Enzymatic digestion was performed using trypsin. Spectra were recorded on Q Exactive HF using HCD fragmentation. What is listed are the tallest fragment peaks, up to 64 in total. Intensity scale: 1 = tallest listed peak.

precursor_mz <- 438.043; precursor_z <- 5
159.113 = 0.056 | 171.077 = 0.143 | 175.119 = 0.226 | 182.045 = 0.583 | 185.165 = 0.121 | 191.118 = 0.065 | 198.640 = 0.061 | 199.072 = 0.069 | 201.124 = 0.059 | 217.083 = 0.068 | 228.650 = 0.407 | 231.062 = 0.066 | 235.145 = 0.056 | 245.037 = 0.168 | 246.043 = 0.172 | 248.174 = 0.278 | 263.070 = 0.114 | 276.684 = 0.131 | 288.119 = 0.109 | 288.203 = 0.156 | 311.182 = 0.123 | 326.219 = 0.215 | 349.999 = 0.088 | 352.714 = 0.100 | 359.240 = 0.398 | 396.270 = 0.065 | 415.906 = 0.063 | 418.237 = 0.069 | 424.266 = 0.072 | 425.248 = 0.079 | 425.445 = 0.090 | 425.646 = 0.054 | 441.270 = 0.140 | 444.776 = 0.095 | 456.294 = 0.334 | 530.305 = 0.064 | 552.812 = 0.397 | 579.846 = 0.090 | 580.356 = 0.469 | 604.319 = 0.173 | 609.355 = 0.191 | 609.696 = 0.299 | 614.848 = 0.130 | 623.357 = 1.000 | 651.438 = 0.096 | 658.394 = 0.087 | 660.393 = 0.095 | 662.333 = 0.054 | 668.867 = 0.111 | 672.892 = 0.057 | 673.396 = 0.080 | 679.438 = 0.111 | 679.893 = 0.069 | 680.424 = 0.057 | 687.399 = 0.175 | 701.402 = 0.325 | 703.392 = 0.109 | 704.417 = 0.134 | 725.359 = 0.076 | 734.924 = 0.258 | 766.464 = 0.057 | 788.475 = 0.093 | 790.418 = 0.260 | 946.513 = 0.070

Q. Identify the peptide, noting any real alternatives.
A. DM[Oxidation]PGRLVGVSVDRFGKPALR, probability 0.99

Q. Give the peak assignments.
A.
| m/z | ion |
|---|---|
| 623.357 | y11^2 |
| 580.356 | int(PGRLVG) |
| 228.650 | y4^2 |
| 359.240 | y3 |
| 456.294 | y4 |
| 701.402 | y13^2 |
| 609.696 | y17^3 |
| 175.119 | y1 |
| 288.203 | y2 |
| 614.848 | y11-17^2 |
| 311.182 | int(PGR) |
| 263.070 | b2 |
| 788.475 | y7 |
| 579.846 | y10^2 |
| 673.396 | y12^2 isotope |
| 424.266 | int(PGRL) |
| 199.072 | b2-64 |
| 530.305 | y9^2 |
| 415.906 | y11^3 |
| 672.892 | y12^2 |